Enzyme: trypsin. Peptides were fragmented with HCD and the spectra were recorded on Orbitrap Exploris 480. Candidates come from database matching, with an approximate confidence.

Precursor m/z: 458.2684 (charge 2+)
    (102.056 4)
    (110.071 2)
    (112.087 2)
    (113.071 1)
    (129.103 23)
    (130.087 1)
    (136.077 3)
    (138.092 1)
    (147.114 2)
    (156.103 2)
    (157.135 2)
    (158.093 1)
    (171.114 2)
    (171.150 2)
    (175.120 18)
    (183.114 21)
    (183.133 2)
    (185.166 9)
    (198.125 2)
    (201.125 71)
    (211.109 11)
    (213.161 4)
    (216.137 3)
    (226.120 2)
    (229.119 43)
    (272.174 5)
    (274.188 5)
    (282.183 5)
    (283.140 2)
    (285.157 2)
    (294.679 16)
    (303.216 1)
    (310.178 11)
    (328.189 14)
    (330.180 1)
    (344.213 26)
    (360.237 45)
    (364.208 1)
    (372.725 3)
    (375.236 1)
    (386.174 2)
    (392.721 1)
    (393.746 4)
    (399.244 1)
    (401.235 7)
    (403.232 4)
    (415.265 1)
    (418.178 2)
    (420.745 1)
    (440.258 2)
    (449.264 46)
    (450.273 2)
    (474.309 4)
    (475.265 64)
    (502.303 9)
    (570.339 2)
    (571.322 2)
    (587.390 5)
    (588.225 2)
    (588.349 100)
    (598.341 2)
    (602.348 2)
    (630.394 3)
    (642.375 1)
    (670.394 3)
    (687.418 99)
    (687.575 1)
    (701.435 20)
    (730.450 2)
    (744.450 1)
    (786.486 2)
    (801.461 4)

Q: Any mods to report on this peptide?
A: No, nothing to report.

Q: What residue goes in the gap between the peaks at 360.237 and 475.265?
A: The spacing of 115.028 matches aspartate (D), whose residue mass is 115.027.

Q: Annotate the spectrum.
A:
  588.349 y5
  687.418 y6
  201.125 a2
  475.265 y4
  449.264 precursor-H2O^2
  360.237 y3
  229.119 b2
  344.213 y6^2
  175.120 y1
  294.679 y5^2
  328.189 b3
  211.109 b2-H2O
  310.178 b3-H2O
  185.166 internal-VL-CO
  102.056 a1
  213.161 internal-VL
  393.746 y7^2
  670.394 y6-NH3
  570.339 y5-H2O
  786.486 y7
  571.322 y5-NH3
  112.087 imm(R-NH3)
  303.216 y2
  158.093 y1-NH3

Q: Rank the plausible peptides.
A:
* EVVLDGKR (99%)
Likely also present: SKNLVTVR (2+, m/z 458.79): b2 216.137, y2 274.188, b3 330.180, y3 375.236, y4 474.309, y5 587.390, y6 701.435